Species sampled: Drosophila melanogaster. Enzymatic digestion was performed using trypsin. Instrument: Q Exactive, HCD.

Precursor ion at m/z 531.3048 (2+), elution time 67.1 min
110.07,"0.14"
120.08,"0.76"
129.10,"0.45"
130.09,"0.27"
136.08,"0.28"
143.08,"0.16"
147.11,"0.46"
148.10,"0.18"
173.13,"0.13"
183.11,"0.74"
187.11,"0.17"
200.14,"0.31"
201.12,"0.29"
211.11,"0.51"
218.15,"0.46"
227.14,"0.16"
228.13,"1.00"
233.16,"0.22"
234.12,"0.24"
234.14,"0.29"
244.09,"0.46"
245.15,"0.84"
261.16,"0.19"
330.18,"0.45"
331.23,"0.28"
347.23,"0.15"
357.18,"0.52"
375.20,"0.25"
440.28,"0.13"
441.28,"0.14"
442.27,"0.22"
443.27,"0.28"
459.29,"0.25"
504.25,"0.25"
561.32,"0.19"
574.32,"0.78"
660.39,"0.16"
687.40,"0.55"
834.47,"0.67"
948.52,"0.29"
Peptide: LNFLDQIAK 99%
Mods: none; Formula: C49H80N12O14; Matched intensity: 67%; Cleavages seen: 8 of 8; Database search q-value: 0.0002; From protein: Lysine-specific demethylase 5 (Kdm5, Q9VMJ7); Position in protein: 230-238; Measured neutral mass: 1060.595 Da; Stretches of unproven order: none
Fragment ions:
| m/z | ion |
|---|---|
| 120.08 | imm F |
| 129.10 | y1-H2O+ |
| 130.09 | y1-NH3+ |
| 147.11 | y1+ |
| 200.14 | a2+ |
| 201.12 | y2-NH3+ |
| 211.11 | b2-NH3+ |
| 218.15 | y2+ |
| 228.13 | b2+ |
| 233.16 | int. FL-CO |
| 244.09 | int. DQ |
| 261.16 | int. FL |
| 331.23 | y3+ |
| 357.18 | int. LDQ |
| 375.20 | b3+ |
| 441.28 | y4-H2O+ |
| 442.27 | y4-NH3+ |
| 459.29 | y4+ |
| 504.25 | int. FLDQ |
| 574.32 | y5+ |
| 687.40 | y6+ |
| 834.47 | y7+ |
| 948.52 | y8+ |